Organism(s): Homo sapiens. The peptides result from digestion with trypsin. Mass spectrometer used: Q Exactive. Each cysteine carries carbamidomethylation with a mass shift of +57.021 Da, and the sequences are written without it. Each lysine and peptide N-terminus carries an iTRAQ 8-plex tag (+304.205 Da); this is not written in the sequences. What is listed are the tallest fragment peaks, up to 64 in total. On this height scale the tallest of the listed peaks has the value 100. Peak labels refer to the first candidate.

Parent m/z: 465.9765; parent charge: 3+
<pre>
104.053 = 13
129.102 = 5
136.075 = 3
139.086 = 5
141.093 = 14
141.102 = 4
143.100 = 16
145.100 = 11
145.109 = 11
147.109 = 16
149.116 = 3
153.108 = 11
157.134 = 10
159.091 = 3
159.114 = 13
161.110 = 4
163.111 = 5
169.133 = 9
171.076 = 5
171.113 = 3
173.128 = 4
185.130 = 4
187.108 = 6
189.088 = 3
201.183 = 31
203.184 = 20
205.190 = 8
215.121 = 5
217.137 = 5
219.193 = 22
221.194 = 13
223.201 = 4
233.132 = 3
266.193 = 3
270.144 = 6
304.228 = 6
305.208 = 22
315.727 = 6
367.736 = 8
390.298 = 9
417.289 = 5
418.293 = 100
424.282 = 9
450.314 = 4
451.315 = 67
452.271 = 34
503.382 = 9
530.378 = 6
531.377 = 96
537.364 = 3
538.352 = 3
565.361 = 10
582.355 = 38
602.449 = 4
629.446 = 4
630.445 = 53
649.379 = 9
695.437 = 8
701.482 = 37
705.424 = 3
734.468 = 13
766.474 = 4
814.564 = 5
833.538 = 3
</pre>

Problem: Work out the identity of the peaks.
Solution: y1 +K at 451.315, y2 +M at 582.355, y3 +L at 695.437, y4 +A at 766.474, b1 +L at 418.293, b2 +I at 531.377, b3 +V at 630.445, b4 +A at 701.482, b5 +L at 814.564, a1 at 390.298, a2 at 503.382, a3 at 602.449, int(VA) at 171.113, immonium M at 104.053, intact tag at 305.208

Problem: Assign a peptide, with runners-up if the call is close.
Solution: LIVALMK
Estimated probability: 98%
Not ruled out: n/a

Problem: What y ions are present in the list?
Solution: y1, y2, y3 and y4.

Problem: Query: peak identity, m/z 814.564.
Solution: Ion b5 is the peak at m/z 814.564: the first 5 residues (LIVAL), charge 1+.

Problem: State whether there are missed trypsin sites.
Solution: No missed cleavages.

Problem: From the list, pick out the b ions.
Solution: b1, b2, b3, b4 and b5.